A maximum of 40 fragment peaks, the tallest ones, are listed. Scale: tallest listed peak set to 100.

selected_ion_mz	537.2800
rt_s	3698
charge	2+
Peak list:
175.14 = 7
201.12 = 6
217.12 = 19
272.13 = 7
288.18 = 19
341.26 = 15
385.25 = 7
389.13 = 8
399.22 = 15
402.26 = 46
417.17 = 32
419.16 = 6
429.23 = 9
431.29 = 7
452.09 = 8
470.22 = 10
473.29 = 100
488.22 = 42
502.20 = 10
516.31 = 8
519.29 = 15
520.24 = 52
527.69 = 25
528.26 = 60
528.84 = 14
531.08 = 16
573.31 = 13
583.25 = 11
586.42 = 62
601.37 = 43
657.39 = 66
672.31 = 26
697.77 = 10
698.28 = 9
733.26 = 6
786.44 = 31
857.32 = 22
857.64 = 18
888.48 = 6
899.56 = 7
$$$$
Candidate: TDAEALANLR - 99%
Calculated mass: 1072.5513 Da
Intensity explained: 73%
Cleavages seen: 7 of 9
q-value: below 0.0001
Protein: OBG-type G domain-containing protein (AB1Y20_019055, A0AB34JU22)
Taxon: Prymnesium parvum
Neutral mass: 1072.545 Da
Order not shown by the fragments: T1-D2, N8-L9
Explained peaks: [(175.14, "y1"), (217.12, "b2"), (288.18, "y2 or b3"), (385.25, "y3-NH3"), (389.13, "a4"), (399.22, "b4-H2O"), (402.26, "y3"), (417.17, "b4"), (429.23, "y8++"), (470.22, "b5-H2O"), (473.29, "y4"), (488.22, "b5"), (528.26, "prec-H2O++"), (573.31, "a6"), (583.25, "b6-H2O"), (586.42, "y5"), (601.37, "b6"), (657.39, "y6"), (672.31, "b7"), (786.44, "y7"), (857.64, "y8"), (899.56, "b9")]

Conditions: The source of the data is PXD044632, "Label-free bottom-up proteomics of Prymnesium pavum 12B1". This sample is of Prymnesium parvum origin. Conditions of this sample: strain: 12B1; material: lyophilized cell pellet; extract: tryptic peptides (urea/SDS lysate). The protease used was trypsin. Which instrument and fragmentation? Orbitrap Fusion and CID. Fragments were measured at unit resolution, so match them within 0.5 m/z.